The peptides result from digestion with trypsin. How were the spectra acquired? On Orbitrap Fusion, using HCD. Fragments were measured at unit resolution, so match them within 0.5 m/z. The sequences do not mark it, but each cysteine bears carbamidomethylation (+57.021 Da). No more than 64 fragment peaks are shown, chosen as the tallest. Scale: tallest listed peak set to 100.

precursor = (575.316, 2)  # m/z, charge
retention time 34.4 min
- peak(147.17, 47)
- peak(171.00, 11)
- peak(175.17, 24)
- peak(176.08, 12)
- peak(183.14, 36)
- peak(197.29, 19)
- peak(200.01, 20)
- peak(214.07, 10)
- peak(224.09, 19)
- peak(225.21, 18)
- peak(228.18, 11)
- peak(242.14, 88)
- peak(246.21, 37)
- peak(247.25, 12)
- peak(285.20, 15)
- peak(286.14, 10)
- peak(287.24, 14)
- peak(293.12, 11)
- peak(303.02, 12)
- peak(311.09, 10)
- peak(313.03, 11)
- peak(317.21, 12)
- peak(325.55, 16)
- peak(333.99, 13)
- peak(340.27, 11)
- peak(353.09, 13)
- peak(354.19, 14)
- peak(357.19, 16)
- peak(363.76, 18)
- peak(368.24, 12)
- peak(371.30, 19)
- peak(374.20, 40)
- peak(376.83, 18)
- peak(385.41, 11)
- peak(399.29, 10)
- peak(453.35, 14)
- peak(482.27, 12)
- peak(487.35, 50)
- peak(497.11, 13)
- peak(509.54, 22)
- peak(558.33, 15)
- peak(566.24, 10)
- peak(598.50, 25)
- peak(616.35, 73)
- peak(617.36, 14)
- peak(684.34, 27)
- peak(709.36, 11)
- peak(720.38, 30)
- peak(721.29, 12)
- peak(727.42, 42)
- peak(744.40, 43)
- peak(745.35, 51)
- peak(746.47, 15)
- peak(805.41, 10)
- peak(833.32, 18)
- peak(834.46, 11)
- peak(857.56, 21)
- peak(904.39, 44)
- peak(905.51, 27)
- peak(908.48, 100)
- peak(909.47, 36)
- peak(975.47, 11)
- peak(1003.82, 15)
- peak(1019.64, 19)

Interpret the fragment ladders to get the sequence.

From precursor m/z 575.316 and charge 2+, the neutral mass comes to 1148.617 Da.

Reading the y ions from the C-terminus, with water plus a proton (19.018) as the start:
y1 175.17: +156.15 = R
y2 246.21: +71.04 = A
y3 374.20: +127.99 = K/Q
y4 487.35: +113.15 = L/I
y5 616.35: +129.00 = E
y6 744.40: +128.05 = K/Q
Subtracting the last y ion from MH+: 405.22 = a gap that this step does not resolve

Take a proton (1.007) as the start and read the b series from the N-terminus:
b? 904.39: +903.38 = a gap that this step does not resolve
b? 975.47: +71.08 = A
Delta (MH+ - H2O - last b): 156.14 = R

From these steps alone: (405.22 Da)(K/Q)EL(K/Q)AR. Each L may be isoleucine.

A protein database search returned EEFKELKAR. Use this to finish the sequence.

EEF accounts for the 405.22 gap (calc. 405.154).
Total: 1148.619 Da calculated, 1148.617 Da from the precursor.

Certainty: 0.99
Fragment assignments:
- 175.17: y1 +R
- 246.21: y2 +A
- 374.20: y3 +K
- 487.35: y4 +L
- 616.35: y5 +E
- 744.40: y6 +K
- 904.39: b7
- 975.47: b8 +A
- 228.18: y2-H2O
- 357.19: y3-NH3
- 727.42: y6-NH3
- 566.24: p-H2O²⁺
- 617.36: y5 13C
- 905.51: b7 13C